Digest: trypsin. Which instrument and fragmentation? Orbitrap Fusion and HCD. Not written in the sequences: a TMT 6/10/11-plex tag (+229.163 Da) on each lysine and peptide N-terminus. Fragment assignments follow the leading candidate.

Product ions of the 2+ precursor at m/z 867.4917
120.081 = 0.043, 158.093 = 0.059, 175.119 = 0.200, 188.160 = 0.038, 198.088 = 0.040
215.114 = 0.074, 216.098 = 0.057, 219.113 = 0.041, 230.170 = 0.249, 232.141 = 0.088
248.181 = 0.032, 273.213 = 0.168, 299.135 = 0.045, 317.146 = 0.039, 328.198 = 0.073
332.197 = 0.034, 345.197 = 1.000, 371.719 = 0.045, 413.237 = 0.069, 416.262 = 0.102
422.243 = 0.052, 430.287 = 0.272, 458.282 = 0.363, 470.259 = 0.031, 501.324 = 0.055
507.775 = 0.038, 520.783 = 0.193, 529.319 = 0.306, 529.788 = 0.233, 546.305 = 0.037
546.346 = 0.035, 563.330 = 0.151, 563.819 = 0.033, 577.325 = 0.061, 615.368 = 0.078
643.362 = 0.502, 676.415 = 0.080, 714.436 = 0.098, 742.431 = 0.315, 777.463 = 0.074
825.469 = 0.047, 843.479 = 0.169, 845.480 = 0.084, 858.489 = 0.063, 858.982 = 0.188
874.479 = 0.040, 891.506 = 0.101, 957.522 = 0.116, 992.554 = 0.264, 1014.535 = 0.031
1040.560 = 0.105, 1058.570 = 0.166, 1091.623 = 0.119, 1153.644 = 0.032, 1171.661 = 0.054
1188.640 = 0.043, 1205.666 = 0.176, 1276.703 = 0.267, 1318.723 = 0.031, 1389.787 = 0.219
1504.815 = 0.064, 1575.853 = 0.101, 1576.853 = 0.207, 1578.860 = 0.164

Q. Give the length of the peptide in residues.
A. Number of residues: 14.

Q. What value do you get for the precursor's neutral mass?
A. Multiplying (m/z − 1.00728) by 2 gives a neutral mass of 1732.969 Da.

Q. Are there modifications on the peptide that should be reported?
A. No, none to report.

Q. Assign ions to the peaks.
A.
  345.197 b1
  643.362 b4
  458.282 b2
  742.431 b5
  529.319 b3
  430.287 a2
  1276.703 y12
  992.554 y9
  230.170 cleaved tag
  1389.787 y13
  175.119 y1
  858.982 p-NH3^2
  1205.666 y11
  843.479 b6
  1058.570 b8
  563.330 y5
  1091.623 y10
  957.522 b7
  1040.560 b8-H2O
  416.262 y4
  891.506 y8
  714.436 a5
  232.141 y2
  676.415 y6
  615.368 a4
  777.463 y7
  215.114 y2-NH3
  328.198 y3-NH3
  858.489 p-H2O^2
  158.093 y1-NH3
  216.098 int. TN
  501.324 a3
  1171.661 b9
  825.469 b6-H2O
  299.135 int. TNT-H2O
  1188.640 y11-NH3
  120.081 imm F
  219.113 int. FA
  874.479 y8-NH3
  198.088 int. TN-H2O
  317.146 int. TNT
  332.197 int. IFA
  1153.644 b9-H2O
  1318.723 b10

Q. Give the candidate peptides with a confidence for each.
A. {"DIANVTNTIFALGR": "confident"}

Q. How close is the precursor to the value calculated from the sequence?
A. The calculated m/z equals 867.4910; accordingly, the error equals +0.8 ppm.

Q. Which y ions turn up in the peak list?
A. y1, y2, y4, y5, y6, y7, y8, y9, y10, y11, y12 and y13.